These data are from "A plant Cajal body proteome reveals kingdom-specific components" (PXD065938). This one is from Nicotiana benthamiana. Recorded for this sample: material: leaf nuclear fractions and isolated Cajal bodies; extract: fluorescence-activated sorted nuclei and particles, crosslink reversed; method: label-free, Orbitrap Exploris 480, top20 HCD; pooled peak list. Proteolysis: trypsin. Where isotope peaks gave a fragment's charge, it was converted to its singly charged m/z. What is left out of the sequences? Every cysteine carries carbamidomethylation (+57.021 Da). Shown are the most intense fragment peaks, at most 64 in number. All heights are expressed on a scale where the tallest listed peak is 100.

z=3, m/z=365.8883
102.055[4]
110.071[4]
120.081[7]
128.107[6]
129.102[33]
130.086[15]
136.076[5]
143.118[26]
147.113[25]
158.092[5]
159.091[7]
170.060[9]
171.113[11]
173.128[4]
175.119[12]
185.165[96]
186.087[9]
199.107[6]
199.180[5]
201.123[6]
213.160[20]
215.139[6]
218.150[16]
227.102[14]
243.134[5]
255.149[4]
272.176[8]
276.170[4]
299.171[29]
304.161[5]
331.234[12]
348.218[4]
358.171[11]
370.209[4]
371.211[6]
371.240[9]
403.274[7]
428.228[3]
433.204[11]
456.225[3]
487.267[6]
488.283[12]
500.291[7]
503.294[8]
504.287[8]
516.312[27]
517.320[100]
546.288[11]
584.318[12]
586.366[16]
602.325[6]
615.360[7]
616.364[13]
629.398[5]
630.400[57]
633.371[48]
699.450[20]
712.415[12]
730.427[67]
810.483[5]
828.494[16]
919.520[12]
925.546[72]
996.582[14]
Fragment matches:
immonium E	102.06
a2	143.12
y1-NH3	158.09
b2	171.11
y1	175.12
y3	371.24
y5	586.37
y6	699.45
y7-H2O	810.48
y7	828.49
y8	925.55
y9	996.58
ID: VAPEISKPVR, 99%
Calculated mass: 1094.6448 Da; Mass error: -1.6 ppm; Intensity explained: 20%; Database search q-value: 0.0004; Source protein: Ankyrin repeat and SAM domain-containing protein 6 (LOC107816486, A0A1S4C980); Protein positions: 116-125; Neutral mass: 1094.643 Da